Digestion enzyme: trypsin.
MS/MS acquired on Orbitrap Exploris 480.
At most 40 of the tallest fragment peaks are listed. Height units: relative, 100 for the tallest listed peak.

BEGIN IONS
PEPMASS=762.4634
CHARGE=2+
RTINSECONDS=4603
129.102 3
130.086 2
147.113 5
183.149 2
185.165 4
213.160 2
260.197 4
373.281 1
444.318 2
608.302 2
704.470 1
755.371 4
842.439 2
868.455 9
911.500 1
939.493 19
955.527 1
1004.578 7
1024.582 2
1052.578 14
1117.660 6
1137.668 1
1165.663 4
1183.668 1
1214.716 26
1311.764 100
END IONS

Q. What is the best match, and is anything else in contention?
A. VIPPLGNEFIALLK 0.99

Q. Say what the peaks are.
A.
- y1-H2O, 129.102
- y1-NH3, 130.086
- y1, 147.113
- a2, 185.165
- b2, 213.160
- y2, 260.197
- y3, 373.281
- y4, 444.318
- internal-PPLGNE, 608.302
- y6, 704.470
- y9, 1004.578
- y10, 1117.660
- y11, 1214.716
- y12, 1311.764

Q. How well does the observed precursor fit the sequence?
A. Calculated m/z 762.4634 implies an error of 0.0 ppm.

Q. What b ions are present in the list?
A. b2.

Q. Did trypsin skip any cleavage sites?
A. Zero missed sites.